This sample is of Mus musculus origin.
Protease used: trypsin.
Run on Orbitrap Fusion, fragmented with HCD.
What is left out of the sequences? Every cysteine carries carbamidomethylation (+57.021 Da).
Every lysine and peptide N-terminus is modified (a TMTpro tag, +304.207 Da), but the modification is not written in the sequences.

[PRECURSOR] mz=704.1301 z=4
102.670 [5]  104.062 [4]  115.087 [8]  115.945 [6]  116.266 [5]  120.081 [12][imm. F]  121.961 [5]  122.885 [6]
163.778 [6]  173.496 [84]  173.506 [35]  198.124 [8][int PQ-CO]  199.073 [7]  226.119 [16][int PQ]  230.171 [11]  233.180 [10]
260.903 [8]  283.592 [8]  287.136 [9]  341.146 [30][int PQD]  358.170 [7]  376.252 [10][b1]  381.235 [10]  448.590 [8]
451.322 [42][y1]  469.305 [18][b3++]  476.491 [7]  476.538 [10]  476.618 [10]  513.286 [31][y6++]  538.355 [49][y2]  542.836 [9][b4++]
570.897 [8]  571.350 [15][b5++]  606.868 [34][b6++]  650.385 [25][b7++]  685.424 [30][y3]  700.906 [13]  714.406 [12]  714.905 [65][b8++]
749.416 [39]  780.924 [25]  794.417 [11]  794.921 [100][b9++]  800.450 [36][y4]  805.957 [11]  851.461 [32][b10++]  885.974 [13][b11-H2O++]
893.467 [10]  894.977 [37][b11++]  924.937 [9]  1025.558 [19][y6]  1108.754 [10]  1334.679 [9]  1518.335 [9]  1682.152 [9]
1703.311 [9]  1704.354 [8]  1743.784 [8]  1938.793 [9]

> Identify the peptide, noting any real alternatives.
AKEFGASECISPQDFSK
Assignment confidence: very high, 99%

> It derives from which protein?
Alcohol dehydrogenase class-3 (Adh5, P28474), residues 232 to 248.

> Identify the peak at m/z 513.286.
m/z 513.286 is y6++: the last 6 residues (PQDFSK), charge 2+.